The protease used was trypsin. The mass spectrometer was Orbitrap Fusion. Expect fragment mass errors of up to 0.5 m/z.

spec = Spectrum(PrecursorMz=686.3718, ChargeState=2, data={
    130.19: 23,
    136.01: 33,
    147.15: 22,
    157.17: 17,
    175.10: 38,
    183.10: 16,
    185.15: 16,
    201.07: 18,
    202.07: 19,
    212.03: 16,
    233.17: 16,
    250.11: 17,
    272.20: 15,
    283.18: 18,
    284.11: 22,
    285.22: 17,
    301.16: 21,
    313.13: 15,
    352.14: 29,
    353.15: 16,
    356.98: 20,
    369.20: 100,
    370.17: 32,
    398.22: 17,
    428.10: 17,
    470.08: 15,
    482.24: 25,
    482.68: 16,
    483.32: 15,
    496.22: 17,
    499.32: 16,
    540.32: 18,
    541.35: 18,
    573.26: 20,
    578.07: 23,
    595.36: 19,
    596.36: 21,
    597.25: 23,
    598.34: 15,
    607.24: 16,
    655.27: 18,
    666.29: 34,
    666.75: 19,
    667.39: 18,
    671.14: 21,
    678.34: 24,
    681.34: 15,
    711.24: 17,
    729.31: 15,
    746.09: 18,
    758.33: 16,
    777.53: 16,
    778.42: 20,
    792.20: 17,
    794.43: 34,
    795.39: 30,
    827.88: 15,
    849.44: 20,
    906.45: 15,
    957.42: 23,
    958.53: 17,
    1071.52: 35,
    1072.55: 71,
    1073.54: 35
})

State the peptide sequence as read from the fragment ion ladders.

Precursor: m/z 686.3718; charge: 2+; neutral mass: 1370.729 Da.

Here is the y series, read from the C-terminus and starting from water plus a proton (19.018):
y1 175.10: +156.08 = R
y2 272.20: +97.10 = P
y3 369.20: +97.00 = P
y4 482.24: +113.04 = L/I
y5 595.36: +113.12 = L/I
y6 666.29: +70.93 = A
y7 794.43: +128.14 = K/Q
y8 957.42: +162.99 = Y
y9 1071.52: +114.10 = N
From the final y ion to the full peptide (MH+): 300.22 = a mass that would fit H + Y, or N + W

b series (read from the N-terminus; start 1.007, a proton):
b2 202.07: +201.06 = a mass that would fit N + S
b3 301.16: +99.09 = V
b5 578.07: +276.91 = a mass that would fit N + Y

What the steps support is [gap 201.06]VNY(K/Q)ALLPPR; they leave the rest open. L stands for leucine or isoleucine, which have the same mass.

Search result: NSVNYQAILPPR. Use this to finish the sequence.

201.06: NS, 201.075 by calculation
The whole peptide comes to 1370.731 Da, against 1370.729 measured.

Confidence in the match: 0.99
Matched peaks: 136.01 is immonium Y; 175.10 is y(1); 202.07 is b(2); 272.20 is y(2); 283.18 is b(3)-H2O; 284.11 is b(3)-NH3; 301.16 is b(3); 352.14 is y(3)-NH3; 369.20 is y(3); 370.17 is y(3) M+1; 482.24 is y(4); 578.07 is b(5); 595.36 is y(5); 666.29 is y(6); 794.43 is y(7); 957.42 is y(8); 958.53 is y(8) M+1; 1071.52 is y(9)